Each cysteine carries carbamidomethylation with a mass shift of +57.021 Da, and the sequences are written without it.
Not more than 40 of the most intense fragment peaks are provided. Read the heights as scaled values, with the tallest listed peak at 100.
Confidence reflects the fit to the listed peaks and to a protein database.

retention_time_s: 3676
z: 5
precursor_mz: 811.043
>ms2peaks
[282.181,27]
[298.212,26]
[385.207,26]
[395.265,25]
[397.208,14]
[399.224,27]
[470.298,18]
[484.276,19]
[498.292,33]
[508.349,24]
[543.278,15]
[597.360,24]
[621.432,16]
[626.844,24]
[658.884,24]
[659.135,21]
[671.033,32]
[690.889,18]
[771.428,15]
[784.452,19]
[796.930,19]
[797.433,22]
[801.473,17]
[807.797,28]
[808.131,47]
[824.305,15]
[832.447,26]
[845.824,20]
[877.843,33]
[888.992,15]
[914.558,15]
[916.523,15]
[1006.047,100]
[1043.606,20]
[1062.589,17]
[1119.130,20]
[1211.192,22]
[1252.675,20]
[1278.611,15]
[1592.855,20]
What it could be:
1. LGLDVVTYNDSQDPIALLLPHIAPDKPLGVDKNWPAR, 90%
Theoretical neutral mass: 4050.1579 Da
Cleavages seen: 14 of 36
Protein: Proline dipeptidase (pepQ, B5Y692)
Organism: Coprothermobacter proteolyticus
Measured neutral mass: 4050.179 Da
Peak assignments: 1006.047 y18^2+ | 808.131 y22^3+ isotope | 877.843 y24^3+ | 498.292 b5 | 671.033 y18^3+ | 807.797 y22^3+ | 399.224 b4 | 282.181 int(PIA) | 832.447 y15^2+ | 298.212 int(IAL) | 385.207 int(GLDV) | 395.265 int(PIAL) | 626.844 y11^2+ | 508.349 int(PIALL) | 597.360 b6 | 797.433 y14^2+ isotope | 1211.192 y22^2+ | 1252.675 y11 | 1119.130 y20^2+ | 1592.855 y14 | 796.930 y14^2+ | 470.298 a5 | 690.889 y12^2+ | 1062.589 y19^2+ | 621.432 int(PIALLL) | 771.428 y6 | 888.992 y16^2+ | 397.208 int(DPIA)

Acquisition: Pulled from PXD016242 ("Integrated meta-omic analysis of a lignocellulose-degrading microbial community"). The proteins underwent trypsin digestion. How were the spectra acquired? On Q Exactive, using HCD.